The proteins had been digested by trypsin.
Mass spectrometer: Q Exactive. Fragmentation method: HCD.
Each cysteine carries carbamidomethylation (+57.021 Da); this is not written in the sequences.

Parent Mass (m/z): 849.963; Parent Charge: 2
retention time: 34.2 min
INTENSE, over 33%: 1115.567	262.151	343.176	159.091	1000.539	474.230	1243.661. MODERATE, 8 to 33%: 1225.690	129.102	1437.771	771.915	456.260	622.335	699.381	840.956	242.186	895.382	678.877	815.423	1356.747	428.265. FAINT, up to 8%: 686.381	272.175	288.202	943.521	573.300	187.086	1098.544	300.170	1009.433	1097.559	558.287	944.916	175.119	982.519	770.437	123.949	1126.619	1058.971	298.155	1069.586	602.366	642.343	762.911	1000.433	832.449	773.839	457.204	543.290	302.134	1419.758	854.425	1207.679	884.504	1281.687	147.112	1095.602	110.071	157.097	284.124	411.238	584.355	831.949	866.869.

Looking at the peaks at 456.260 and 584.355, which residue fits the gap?
That is a gap of 128.095, so it matches lysine (K) (residue mass 128.095).

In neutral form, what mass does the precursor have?
The neutral mass is 1697.911 Da, from (m/z − 1.00728) × 2.

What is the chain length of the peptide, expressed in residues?
Peptide length = 15 residues.

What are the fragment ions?
175.119 y1 +R, 262.151 y2 +S, 474.230 y4 +PD, 573.300 y5 +V, 686.381 y6 +L, 815.423 y7 +E, 943.521 y8 +K, 1000.539 y9 +G, 1115.567 y10 +N(deam), 558.287 y10 2+, 1243.661 y11 +K, 622.335 y11 2+, 1356.747 y12 +L, 678.877 y12 2+, 771.915 y13 2+ +W, 157.097 b2 +GV, 343.176 b3 +W, 456.260 b4 +L, 584.355 b5 +K, 699.381 b6 +N(deam), 884.504 b8 +GK, 1126.619 b10 +EL, 1225.690 b11 +V, 1437.771 b13 +PD, 762.911 b14 2+ +S, 457.204 y4-NH3, 1097.559 y10-H2O, 1098.544 y10-NH3, 1207.679 b11-H2O, 1419.758 b13-H2O, 129.102 a2, 428.265 a4, 840.956 precursor-H2O 2+, 242.186 LK internal, 272.175 WL-CO internal, 300.170 WL internal, 543.290 WLKN(deam) internal, 159.091 immonium W

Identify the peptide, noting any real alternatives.
GVWLKN(deam)GKELVPDSR
Assignment confidence: firm